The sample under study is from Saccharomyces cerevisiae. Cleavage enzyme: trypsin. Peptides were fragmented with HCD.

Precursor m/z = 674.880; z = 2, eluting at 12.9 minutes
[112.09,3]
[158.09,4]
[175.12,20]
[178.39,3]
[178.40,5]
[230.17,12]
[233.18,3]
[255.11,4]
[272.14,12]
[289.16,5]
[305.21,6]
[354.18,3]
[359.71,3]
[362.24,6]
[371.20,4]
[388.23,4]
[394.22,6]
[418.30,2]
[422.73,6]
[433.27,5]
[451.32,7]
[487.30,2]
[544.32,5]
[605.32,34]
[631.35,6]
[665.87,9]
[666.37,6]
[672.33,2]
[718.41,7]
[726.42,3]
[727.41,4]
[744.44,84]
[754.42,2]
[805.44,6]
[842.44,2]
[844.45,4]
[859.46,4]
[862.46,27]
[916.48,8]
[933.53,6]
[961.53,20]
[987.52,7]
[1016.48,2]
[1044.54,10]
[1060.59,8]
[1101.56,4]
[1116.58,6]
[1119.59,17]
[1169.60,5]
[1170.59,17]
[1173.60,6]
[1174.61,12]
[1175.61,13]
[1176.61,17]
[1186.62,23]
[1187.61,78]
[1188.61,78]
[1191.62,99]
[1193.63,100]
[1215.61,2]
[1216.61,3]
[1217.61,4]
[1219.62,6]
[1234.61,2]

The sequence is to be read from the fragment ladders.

Charge 2+ and m/z 674.880 put the neutral mass of the precursor at 1347.745 Da.

y series, reading in from the C-terminus, initial value water plus a proton (19.018):
y1 175.12: +156.10 = R
y2 289.16: +114.04 = N
y3 388.23: +99.07 = V
y4 487.30: +99.07 = V
y5 544.32: +57.02 = G
y6 631.35: +87.03 = S
y7 744.44: +113.09 = L/I
y8 859.46: +115.02 = D
y9 916.48: +57.02 = G
y10 987.52: +71.04 = A
Between the last y ion and the whole peptide (MH+): 361.23 = G with the terminal +304.21

b ladder from the N-terminus, baseline proton = 1.007:
b1 362.24: +361.23 = G with the terminal +304.21
b2 433.27: +71.03 = A
b4 605.32: +172.05 = a gap that may be D + G (this step gives no order)
b5 718.41: +113.09 = L/I
b6 805.44: +87.03 = S
b7 862.46: +57.02 = G
b8 961.53: +99.07 = V
b9 1060.59: +99.06 = V
MH+ less water exceeds the last b ion by 270.15, corresponding to a gap that may be N + R (this step gives no order)

Calculated mass 1347.743 Da; matched peptide [TMTpro]-GAGDLSGVVNR. These steps cannot tell L from I.

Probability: 99%
Identified fragments:
- immonium R-NH3, 112.09
- y1-NH3, 158.09
- y1, 175.12
- y2-NH3, 272.14
- y2, 289.16
- intact tag, 305.21
- b1, 362.24
- y3-NH3, 371.20
- y3, 388.23
- b2, 433.27
- y4, 487.30
- y5, 544.32
- b4, 605.32
- y6, 631.35
- p-H2O 2+, 665.87
- p-NH3 2+, 666.37
- b5, 718.41
- y7-H2O, 726.42
- y7-NH3, 727.41
- y7, 744.44
- b6, 805.44
- y8-NH3, 842.44
- b7-H2O, 844.45
- y8, 859.46
- b7, 862.46
- y9, 916.48
- a8, 933.53
- b8, 961.53
- y10, 987.52
- b9, 1060.59